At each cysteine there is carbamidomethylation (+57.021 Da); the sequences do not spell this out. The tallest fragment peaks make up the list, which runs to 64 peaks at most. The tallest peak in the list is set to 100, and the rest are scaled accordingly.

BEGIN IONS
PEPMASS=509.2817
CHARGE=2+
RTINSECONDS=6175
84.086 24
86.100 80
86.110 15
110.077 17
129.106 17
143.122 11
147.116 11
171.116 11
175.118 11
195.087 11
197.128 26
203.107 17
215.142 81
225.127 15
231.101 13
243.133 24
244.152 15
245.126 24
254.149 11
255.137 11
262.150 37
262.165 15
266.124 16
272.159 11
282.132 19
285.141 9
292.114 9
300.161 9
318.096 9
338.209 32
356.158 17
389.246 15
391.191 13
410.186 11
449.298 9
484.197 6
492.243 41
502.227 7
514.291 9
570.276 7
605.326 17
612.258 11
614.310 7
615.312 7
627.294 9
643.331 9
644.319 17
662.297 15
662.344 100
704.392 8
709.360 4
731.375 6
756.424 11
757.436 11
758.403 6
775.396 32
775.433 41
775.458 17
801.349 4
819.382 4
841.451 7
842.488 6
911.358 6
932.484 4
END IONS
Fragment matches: y1 (175.118) | b2 (243.133) | y2-NH3 (245.126) | int GIT-H2O (254.149) | y2 (262.150) | int GIT (272.159) | b3-H2O (338.209) | y3 (391.191) | y4 (492.243) | y5 (605.326) | y6 (662.344) | y7-NH3 (758.403) | y7 (775.433)
Interpretation: EILGITESR [firm]
Formula: C43H76N12O16
Precursor mass error: -1.4 ppm
Backbone bonds with an ion: 7 of 8
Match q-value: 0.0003
Residues the ladder does not order: E1-I2

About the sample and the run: Experimental condition: organism: Helicobacter pylori. The protein sample was treated with trypsin for digestion.